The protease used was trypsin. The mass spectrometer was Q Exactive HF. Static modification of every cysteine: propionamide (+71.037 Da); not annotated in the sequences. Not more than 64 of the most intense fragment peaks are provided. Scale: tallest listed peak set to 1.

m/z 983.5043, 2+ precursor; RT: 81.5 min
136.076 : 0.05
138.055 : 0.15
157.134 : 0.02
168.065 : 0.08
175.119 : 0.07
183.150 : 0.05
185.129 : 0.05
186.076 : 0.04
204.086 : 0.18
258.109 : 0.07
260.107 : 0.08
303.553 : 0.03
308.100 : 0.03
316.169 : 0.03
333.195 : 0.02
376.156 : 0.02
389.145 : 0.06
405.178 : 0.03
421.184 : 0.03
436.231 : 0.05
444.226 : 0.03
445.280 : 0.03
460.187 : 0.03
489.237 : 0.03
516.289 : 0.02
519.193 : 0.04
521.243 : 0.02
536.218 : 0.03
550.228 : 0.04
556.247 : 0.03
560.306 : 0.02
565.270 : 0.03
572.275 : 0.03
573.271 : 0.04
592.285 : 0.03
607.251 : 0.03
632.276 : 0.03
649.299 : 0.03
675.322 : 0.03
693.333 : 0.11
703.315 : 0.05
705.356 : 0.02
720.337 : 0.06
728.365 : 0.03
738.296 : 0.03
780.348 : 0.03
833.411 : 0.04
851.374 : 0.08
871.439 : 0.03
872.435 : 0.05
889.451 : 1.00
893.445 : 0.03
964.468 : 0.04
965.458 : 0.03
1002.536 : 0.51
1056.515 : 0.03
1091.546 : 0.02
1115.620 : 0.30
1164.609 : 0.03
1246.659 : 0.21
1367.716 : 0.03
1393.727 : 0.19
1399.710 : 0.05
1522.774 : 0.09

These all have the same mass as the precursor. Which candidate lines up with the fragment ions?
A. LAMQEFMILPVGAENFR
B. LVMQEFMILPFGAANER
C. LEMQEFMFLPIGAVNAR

A
How many b and y ions match? 17 for A, 2 for B and 1 for C.

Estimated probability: 0.99
Fragment annotation: y1 (175.12), y3 (436.23), y4 (565.27), y6 (693.33), y8 (889.45), y9 (1002.54), y10 (1115.62), y11 (1246.66), y12 (1393.73), y13 (1522.77), b2 (185.13), b3 (316.17), b4 (444.23), b5 (573.27), b6 (720.34), b7 (851.37), b8 (964.47), y6-H2O (675.32), y8-H2O (871.44), y8-NH3 (872.44), b5-NH3 (556.25), b6-NH3 (703.32), a2 (157.13), internal QE (258.11), internal MQ (260.11), internal QEF (405.18), internal AMQE (460.19), internal EFMI (521.24), internal MQEF (536.22)